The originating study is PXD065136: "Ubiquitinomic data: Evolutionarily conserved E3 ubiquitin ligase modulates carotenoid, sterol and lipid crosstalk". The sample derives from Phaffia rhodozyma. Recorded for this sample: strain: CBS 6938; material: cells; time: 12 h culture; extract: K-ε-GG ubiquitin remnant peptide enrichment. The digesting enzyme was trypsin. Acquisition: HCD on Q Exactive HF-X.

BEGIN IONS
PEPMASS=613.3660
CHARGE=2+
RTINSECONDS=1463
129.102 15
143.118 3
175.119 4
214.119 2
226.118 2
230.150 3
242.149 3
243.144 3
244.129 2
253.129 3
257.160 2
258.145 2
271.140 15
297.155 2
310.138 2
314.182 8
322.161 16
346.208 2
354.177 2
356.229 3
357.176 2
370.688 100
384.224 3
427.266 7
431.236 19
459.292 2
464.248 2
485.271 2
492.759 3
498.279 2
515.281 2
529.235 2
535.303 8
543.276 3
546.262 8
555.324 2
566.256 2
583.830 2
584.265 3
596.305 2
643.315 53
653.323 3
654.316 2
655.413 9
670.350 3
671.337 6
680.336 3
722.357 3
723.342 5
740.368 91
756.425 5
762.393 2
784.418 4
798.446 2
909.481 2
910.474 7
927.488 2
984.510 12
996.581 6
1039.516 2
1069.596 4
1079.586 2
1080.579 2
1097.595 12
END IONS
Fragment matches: 129.10 y1-H2O, 230.15 b2, 257.16 y2-H2O, 258.15 y2-NH3, 346.21 y3, 384.22 b8(2+), 459.29 y4, 655.41 y6, 996.58 y10
Best candidate: TKGNAVPVIAQK (confidence 90%)
Mods: none
Molecular formula: C54H96N16O16
Theoretical neutral mass: 1224.7190 Da
Precursor error: -1.3 ppm
Protein's organism: Phaffia rhodozyma
Neutral mass: 1224.717 Da
Residues whose order the peaks leave open: T1-K2, G3-V6, P7-V8, A10-K12